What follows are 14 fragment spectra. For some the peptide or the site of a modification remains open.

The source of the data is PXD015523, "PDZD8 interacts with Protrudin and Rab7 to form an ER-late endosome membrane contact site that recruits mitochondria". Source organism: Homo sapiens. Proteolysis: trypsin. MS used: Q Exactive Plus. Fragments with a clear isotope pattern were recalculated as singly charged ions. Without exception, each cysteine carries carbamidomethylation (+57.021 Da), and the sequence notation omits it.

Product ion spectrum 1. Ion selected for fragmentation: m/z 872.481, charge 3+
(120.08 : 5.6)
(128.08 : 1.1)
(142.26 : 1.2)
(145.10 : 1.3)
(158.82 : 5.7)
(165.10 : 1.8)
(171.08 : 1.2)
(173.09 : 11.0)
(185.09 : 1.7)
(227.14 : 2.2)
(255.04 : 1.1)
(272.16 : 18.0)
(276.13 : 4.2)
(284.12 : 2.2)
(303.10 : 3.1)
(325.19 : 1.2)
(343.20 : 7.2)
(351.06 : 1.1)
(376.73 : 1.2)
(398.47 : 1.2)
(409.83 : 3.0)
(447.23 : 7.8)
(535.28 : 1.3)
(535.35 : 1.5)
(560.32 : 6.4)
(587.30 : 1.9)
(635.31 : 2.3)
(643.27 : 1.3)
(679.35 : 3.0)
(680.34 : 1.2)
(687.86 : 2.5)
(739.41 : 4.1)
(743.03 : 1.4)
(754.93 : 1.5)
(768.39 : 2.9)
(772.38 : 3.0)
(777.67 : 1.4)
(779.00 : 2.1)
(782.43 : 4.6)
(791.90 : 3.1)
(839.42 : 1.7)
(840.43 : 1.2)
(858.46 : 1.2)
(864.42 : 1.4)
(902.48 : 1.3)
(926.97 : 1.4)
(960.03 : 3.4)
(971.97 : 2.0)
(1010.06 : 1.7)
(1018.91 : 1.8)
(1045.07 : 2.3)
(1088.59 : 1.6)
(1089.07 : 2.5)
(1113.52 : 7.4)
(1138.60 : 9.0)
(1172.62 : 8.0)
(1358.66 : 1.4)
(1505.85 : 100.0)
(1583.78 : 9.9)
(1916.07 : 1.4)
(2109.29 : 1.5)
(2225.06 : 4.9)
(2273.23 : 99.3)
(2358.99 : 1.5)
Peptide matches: {"TAVAPSAVNLADPR[Methyl]TPTAPAVNLAGAR": 0.30}
Fragment assignments: 1505.85 (y15) | 960.03 (y19++) | 1045.07 (y21++) | 1088.59 (y22++) | 2273.23 (y23) | 173.09 (b2) | 272.16 (b3) | 343.20 (b4) | 560.32 (y12-H2O++) | 325.19 (b4-H2O) | 145.10 (a2) | 185.09 (internal PS) | 284.12 (internal ADP)

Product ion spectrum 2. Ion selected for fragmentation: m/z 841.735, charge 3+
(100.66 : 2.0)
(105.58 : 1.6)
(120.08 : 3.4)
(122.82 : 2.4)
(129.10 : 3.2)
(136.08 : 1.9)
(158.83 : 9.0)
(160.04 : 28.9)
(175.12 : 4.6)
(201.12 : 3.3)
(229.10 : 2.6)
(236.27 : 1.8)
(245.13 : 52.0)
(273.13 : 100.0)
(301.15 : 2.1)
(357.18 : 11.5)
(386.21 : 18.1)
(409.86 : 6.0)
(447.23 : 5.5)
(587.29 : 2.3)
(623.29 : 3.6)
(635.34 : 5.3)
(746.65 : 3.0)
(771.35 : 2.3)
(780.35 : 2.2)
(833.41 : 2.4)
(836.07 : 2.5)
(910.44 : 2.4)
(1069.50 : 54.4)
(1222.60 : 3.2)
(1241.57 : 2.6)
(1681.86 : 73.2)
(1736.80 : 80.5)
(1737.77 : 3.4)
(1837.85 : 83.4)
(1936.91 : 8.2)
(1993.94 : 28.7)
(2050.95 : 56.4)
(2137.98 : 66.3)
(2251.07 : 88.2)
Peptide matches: unidentified

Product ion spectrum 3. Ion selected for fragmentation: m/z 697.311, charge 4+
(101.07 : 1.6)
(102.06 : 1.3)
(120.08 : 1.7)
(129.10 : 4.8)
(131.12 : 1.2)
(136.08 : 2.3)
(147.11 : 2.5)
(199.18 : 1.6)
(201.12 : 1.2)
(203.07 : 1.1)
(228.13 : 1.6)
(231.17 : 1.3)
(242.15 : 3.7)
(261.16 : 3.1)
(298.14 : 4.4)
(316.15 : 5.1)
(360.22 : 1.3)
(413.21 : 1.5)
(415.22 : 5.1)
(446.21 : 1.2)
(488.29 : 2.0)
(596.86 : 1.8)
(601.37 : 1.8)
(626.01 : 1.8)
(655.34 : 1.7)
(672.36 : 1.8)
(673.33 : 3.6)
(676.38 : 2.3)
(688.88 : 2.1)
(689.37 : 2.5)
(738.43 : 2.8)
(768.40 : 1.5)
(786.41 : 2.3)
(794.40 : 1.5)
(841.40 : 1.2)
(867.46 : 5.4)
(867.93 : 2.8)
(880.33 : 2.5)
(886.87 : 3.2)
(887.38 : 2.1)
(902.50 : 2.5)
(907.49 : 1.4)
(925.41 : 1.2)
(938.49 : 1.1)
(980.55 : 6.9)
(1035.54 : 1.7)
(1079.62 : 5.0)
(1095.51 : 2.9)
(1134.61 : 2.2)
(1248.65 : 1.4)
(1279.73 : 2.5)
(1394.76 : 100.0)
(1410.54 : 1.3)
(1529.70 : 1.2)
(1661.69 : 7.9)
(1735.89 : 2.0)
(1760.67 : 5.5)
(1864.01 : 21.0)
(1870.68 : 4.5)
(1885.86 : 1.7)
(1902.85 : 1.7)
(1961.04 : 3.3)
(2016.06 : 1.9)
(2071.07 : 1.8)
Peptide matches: {"VQSGMGLILQGYES[Phospho]GSEEEGEIHEK": 0.40, "VQSGMGLILQGYESGS[Phospho]EEEGEIHEK": 0.40}
Fragment assignments for the first candidate: 147.11 (y1) | 413.21 (y3) | 655.34 (y5) | 841.40 (y7) | 1410.54 (y12) | 880.33 (y15++) | 228.13 (b2) | 673.33 (b7) | 786.41 (b8) | 129.10 (y1-H2O) | 1661.69 (y15-H3PO4) | 1870.68 (y16-NH3) | 1902.85 (y17-H3PO4) | 298.14 (b3-NH3) | 768.40 (b8-H2O) | 101.07 (imm. Q) | 102.06 (imm. E) | 136.08 (imm. Y)

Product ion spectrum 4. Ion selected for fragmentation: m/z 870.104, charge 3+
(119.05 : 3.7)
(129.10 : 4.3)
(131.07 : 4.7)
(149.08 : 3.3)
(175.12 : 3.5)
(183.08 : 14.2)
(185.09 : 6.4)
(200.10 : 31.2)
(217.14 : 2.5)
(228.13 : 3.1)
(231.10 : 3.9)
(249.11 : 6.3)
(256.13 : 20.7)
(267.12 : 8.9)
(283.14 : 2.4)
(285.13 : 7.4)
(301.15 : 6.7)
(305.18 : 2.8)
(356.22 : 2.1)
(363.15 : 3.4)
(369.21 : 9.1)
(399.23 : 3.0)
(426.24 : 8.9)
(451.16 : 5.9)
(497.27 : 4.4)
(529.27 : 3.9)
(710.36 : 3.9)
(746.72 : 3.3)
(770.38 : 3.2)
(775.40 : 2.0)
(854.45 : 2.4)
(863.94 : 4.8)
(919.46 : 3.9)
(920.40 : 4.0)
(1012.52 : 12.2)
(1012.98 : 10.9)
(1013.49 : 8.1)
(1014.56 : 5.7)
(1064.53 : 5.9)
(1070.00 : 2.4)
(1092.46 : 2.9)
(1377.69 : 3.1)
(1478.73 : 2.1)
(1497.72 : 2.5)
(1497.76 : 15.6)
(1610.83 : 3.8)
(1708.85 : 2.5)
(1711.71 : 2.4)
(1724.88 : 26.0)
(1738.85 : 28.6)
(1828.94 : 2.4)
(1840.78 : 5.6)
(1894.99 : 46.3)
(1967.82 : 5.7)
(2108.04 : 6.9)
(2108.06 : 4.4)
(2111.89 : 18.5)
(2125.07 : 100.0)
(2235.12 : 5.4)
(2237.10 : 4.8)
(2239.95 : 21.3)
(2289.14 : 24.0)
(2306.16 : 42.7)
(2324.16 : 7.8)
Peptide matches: unidentified

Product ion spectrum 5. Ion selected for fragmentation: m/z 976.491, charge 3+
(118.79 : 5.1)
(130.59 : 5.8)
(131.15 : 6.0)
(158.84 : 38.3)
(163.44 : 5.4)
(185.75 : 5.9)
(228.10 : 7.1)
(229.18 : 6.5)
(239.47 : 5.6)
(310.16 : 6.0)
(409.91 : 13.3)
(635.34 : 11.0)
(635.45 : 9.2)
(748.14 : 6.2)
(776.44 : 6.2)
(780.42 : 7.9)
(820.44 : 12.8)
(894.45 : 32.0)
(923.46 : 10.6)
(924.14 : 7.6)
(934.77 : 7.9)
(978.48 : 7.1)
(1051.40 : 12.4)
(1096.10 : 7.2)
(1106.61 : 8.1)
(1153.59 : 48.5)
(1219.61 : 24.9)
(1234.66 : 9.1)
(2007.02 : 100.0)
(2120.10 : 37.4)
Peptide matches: {"GTSPFMDALTANGTTNIQTSVTGVTASKR isolated at M+1": 0.60}
Fragment assignments: 1106.61 (y11) | 1234.66 (y12) | 2007.02 (y20) | 2120.10 (y21) | 1153.59 (y23++) | 894.45 (y26+++) | 923.46 (y27+++) | 228.10 (b3-H2O)

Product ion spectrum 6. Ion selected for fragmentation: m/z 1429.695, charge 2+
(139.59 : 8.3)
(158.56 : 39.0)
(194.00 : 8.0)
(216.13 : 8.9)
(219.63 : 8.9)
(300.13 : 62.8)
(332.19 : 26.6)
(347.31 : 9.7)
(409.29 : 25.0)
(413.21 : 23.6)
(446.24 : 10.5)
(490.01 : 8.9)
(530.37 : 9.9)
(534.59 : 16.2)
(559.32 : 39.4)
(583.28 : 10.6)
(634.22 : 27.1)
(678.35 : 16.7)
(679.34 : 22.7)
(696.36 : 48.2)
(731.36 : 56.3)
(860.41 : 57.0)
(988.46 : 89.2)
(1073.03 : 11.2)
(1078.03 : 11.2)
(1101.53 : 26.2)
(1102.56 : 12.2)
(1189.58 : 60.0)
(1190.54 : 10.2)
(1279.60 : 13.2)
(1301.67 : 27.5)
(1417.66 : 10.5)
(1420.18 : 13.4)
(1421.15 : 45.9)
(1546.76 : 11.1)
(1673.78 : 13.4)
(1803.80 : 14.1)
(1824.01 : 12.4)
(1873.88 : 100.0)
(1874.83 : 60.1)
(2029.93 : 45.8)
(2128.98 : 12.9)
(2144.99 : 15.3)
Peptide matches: {"NGQLSTINGVAEQDELSLQEGDLNGQK isolated at M+1": 0.70, "NGQLSTIN[Deamidated]GVAEQDELSLQEGDLNGQK": 0.20}
Protein's organism: Homo sapiens
Fragment assignments for the first candidate: 332.19 (y3) | 446.24 (y4) | 559.32 (y5) | 731.36 (y7) | 860.41 (y8) | 988.46 (y9) | 1301.67 (y12) | 1673.78 (y15) | 1873.88 (y17) | 300.13 (b3) | 413.21 (b4) | 583.28 (b6-H2O) | 696.36 (b7-H2O) | 1420.18 (prec-H2O++)

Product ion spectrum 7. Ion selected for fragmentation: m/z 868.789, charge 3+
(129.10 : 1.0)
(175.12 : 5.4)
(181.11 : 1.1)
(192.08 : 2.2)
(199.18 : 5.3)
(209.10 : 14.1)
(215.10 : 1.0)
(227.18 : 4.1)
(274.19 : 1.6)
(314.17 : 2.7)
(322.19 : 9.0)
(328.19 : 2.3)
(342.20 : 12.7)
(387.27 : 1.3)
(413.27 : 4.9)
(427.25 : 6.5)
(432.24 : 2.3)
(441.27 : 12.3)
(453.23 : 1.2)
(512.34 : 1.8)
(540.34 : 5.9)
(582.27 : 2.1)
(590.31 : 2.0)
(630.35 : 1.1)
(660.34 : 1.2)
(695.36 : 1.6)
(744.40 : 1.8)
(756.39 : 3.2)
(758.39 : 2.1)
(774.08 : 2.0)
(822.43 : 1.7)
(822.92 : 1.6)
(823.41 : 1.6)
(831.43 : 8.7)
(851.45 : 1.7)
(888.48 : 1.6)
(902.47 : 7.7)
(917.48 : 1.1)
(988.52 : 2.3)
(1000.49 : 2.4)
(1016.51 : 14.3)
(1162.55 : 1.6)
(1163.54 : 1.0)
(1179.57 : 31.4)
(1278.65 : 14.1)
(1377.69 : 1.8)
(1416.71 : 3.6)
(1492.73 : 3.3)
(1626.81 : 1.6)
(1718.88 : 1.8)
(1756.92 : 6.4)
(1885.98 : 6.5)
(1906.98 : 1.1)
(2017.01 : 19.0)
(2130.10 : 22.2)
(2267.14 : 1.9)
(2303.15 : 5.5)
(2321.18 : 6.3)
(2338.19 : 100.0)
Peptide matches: {"DVIFVADAANAILMSLEDKSLNVR": 0.45}
Fragment assignments: 175.12 (y1) | 274.19 (y2) | 2130.10 (y20) | 215.10 (b2) | 328.19 (b3) | 831.43 (b8) | 902.47 (b9) | 1016.51 (b10) | 2017.01 (b19) | 1756.92 (y16-NH3) | 1000.49 (b19-NH3++)

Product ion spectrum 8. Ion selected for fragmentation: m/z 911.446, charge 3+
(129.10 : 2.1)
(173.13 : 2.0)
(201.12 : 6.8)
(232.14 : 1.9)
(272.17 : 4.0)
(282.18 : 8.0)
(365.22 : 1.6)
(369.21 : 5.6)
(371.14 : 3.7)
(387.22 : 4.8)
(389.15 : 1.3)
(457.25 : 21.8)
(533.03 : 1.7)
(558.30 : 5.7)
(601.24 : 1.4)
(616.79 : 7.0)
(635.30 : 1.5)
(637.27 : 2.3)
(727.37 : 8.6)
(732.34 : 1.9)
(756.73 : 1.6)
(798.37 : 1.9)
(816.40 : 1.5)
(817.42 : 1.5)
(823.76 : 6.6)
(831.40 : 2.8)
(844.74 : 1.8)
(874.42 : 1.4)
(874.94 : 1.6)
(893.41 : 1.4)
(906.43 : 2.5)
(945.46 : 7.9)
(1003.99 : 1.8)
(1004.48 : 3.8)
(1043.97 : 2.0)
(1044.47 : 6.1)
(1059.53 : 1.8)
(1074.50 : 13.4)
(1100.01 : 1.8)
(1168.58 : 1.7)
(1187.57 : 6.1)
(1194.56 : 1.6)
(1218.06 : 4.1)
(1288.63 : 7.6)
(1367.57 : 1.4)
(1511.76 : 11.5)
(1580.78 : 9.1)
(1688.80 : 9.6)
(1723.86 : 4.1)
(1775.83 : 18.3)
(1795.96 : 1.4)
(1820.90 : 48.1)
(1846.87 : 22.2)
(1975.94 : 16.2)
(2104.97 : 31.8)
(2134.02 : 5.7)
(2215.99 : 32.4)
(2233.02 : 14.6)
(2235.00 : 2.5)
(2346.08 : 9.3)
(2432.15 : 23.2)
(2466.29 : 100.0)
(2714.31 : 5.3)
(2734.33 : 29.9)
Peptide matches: {"ISVSLQEEASGGSLAAPART[Phospho]PTQEPR": 0.85}
PTMs: phosphorylation on T20
Protein's organism: Homo sapiens
Order not fixed by the main ion series: I1-S2, V3-S4, G12-A16, P17-T20, P21-E24, P25-R26
Fragment assignments: 272.17 (y2) | 727.37 (y6) | 616.79 (y10++) | 816.40 (y15++) | 1688.80 (y16) | 1775.83 (y17) | 1846.87 (y18) | 1975.94 (y19) | 2104.97 (y20) | 2233.02 (y21) | 2346.08 (y22) | 844.74 (y24+++) | 201.12 (b2) | 387.22 (b4) | 1003.99 (y20-H3PO4++) | 1043.97 (y20-H2O++) | 1044.47 (y20-NH3++) | 2215.99 (y21-NH3) | 282.18 (b3-H2O) | 369.21 (b4-H2O) | 1580.78 (b17-NH3) | 173.13 (a2)

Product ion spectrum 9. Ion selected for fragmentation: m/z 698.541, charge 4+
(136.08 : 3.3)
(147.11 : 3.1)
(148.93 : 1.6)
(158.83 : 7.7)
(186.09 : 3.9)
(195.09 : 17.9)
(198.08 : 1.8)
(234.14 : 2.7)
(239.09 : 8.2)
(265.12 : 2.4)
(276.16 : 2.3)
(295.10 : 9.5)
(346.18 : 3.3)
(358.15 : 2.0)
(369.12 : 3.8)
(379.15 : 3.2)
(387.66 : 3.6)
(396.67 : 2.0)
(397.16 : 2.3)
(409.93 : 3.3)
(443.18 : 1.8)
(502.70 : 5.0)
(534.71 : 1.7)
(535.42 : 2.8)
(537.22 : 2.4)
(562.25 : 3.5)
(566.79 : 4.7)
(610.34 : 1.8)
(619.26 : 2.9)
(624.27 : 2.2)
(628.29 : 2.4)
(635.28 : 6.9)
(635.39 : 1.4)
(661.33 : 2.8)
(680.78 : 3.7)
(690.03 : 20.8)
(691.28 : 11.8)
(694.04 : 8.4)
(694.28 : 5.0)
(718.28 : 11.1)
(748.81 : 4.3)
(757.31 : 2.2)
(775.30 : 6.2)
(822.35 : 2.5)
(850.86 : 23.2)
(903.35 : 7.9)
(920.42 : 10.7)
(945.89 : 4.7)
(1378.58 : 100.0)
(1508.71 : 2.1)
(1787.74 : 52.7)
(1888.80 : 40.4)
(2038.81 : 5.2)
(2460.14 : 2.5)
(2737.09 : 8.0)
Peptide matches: {"GHYESGSGQTSGFGQHESGSGQ[Deamidated]SSGYSK": 0.60, "GHYESGSGQTSGFGQ[Deamidated]HESGSGQSSGYSK": 0.20}
Protein's organism: Homo sapiens
Fragment assignments for the first candidate: 147.11 (y1) | 234.14 (y2) | 628.29 (y6) | 748.81 (y15++) | 822.35 (y16++) | 850.86 (y17++) | 1787.74 (y18) | 1888.80 (y19) | 195.09 (b2) | 358.15 (b3) | 718.28 (b7) | 775.30 (b8) | 903.35 (b9) | 502.70 (b10++) | 945.89 (b19++) | 379.15 (b8-H2O++) | 443.18 (b9-H2O++) | 537.22 (b11-H2O++) | 694.04 (prec-H2O++++) | 694.28 (prec-NH3++++) | 186.09 (internal GQ) | 136.08 (imm. Y)

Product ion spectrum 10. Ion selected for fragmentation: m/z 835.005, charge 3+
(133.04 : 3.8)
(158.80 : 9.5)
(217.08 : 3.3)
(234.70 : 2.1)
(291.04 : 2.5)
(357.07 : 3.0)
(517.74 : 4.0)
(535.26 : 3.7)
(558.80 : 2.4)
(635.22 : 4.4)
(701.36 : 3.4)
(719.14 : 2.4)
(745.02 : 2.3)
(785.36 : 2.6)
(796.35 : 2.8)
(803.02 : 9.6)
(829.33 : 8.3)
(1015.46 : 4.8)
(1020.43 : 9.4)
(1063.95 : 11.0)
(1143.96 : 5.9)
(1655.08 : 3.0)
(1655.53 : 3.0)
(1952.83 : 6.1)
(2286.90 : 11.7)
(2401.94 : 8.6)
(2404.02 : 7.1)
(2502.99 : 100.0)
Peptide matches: {"TDCSSGDASRPSSDNADS[Phospho]PKSGPK": 0.25, "TDCSSGDASRPSSDNADSPKS[Phospho]GPK": 0.10, "TDCSSGDASRPSS[Phospho]DNADSPKSGPK": 0.05, "TDCSSGDASRPS[Phospho]SDNADSPKSGPK": 0.05}
Fragment assignments for the first candidate: 1952.83 (y19) | 1020.43 (y20++) | 1063.95 (y21++) | 2286.90 (y22) | 1143.96 (y22++) | 2401.94 (y23) | 217.08 (b2) | 829.33 (prec-NH3+++) | 2502.99 (prec) | 133.04 (imm. C(cam))

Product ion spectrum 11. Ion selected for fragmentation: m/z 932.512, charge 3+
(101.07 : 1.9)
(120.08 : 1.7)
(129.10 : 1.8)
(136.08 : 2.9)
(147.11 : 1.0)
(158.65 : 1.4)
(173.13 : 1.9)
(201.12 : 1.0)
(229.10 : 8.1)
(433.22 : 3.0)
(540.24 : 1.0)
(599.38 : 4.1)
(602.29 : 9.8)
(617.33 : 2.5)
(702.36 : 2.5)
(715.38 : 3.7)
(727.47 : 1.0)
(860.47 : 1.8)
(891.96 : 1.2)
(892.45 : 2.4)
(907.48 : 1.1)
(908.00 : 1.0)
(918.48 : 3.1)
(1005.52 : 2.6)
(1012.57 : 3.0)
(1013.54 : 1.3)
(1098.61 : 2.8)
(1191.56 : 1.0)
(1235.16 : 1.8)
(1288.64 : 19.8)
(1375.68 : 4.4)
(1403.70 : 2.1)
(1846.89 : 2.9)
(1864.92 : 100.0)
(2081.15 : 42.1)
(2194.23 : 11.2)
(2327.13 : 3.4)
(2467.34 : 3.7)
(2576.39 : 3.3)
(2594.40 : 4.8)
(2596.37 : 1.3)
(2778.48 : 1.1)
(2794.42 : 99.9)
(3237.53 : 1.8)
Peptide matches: {"R[Deamidated]MALEIGALHLILVCLSALSHHSPR": 0.40}
Fragment assignments: 1012.57 (y18++) | 2081.15 (y19) | 2194.23 (y20) | 602.29 (b5) | 715.38 (b6)

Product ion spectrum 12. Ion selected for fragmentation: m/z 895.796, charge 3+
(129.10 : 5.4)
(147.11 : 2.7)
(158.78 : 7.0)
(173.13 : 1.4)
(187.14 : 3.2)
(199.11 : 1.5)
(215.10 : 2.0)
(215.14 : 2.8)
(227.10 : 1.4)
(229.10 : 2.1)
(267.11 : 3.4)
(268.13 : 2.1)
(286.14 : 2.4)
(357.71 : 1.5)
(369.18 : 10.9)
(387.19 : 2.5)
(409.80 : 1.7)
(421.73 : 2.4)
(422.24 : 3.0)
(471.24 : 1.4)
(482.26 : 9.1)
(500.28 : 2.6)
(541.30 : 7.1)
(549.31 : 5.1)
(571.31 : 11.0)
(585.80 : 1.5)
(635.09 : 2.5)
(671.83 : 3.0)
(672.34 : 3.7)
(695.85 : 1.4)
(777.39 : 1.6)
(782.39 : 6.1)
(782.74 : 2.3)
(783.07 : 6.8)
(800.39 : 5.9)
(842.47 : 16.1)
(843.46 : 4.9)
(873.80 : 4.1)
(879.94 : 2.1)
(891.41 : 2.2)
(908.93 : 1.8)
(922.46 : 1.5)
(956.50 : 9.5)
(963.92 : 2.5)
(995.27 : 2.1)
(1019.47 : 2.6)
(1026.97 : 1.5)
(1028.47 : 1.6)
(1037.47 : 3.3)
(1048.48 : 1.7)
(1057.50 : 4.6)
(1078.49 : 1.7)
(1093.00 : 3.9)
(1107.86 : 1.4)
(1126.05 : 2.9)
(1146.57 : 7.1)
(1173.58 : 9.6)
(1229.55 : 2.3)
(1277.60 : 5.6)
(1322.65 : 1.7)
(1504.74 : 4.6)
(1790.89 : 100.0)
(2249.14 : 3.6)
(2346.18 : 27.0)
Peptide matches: {"EPLPPIQQHIW[Oxidation]NM[Oxidation]LNPPAEVTTK": 0.25, "EPLPPIQQH[Oxidation]IWNM[Oxidation]LNPPAEVTTK": 0.05}
Fragment assignments for the first candidate: 147.11 (y1) | 842.47 (y8) | 421.73 (y8++) | 956.50 (y9) | 2249.14 (y19) | 2346.18 (y20) | 1173.58 (y20++) | 782.74 (y20+++) | 227.10 (b2) | 922.46 (b15++) | 129.10 (y1-H2O) | 800.39 (b13-NH3++) | 199.11 (a2) | 422.24 (internal LNPP)

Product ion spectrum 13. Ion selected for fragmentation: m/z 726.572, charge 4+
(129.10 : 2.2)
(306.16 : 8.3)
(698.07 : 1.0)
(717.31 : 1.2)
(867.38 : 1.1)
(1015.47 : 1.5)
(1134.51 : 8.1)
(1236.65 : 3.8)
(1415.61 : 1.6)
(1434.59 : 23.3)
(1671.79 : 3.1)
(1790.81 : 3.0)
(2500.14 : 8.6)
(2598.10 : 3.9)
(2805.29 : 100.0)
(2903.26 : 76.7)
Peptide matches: {"HRHES[Phospho]EEKGDVEQKPESESALDMR": 0.45}
Fragment assignments: 306.16 (y2) | 1134.51 (y10) | 1790.81 (y16) | 2598.10 (b22) | 1015.47 (b8-H3PO4) | 1415.61 (b12-H3PO4) | 1671.79 (b14-H3PO4) | 2500.14 (b22-H3PO4) | 2903.26 (prec)

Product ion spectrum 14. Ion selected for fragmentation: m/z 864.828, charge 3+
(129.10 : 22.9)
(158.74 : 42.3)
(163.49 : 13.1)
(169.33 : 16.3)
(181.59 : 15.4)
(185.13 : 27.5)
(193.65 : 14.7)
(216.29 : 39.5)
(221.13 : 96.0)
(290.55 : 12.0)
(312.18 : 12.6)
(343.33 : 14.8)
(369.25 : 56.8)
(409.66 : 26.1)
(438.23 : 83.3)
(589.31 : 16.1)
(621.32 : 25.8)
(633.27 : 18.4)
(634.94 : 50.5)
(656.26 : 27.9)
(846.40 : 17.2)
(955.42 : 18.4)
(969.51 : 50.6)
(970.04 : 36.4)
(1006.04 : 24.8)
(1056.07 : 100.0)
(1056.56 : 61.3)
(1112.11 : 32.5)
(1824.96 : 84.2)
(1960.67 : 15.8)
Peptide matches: unassigned